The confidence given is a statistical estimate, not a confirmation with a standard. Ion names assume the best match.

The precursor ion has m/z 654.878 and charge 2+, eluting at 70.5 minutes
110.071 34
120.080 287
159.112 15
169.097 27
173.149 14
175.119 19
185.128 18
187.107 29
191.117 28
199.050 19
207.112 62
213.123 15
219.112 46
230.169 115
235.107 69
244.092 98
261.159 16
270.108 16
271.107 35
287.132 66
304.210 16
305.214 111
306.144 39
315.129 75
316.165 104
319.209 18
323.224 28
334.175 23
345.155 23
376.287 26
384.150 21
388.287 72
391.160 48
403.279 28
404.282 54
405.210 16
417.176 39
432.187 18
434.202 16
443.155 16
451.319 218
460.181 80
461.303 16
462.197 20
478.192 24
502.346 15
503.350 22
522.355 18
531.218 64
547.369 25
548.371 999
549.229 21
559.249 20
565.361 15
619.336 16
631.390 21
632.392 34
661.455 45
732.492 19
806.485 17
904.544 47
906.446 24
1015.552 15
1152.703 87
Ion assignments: 548.371: y2+; 120.080: imm. F; 451.319: y1+; 305.214: whole tag; 316.165: b3-H2O+; 244.092: internal AGD; 315.129: internal AGDA; 235.107: internal SF; 207.112: internal SF-CO; 391.160: internal FAGD; 904.544: y6+; 219.112: internal FA; 661.455: y3+; 306.144: internal SFA; 187.107: b2+; 191.117: internal FA-CO; 169.097: b2-H2O+; 334.175: b3+; 559.249: b6-H2O+; 732.492: y4+; 185.128: internal AI; 405.210: b4+; 159.112: a2+
Peptide call: VSFAGDAIPK[+304.2071]
Probability correct: 0.99
Modified residues: a TMTpro tag on K10
Calculated mass: 1307.7410 Da
Matched intensity: 66%
Backbone bonds with an ion: 7 of 9
Protein match: Filamin-B (Flnb, Q80X90)
Protein positions: 430-439
Precursor neutral mass: 1307.741 Da

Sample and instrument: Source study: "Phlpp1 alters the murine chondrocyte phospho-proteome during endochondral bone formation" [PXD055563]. In terms of species, the sample is from Mus musculus. Sample conditions: material: chondrocytes; extract: total protein (unenriched); fraction: 11. Protease for the digest: trypsin. Tandem mass spectra were obtained on Orbitrap Fusion Lumos.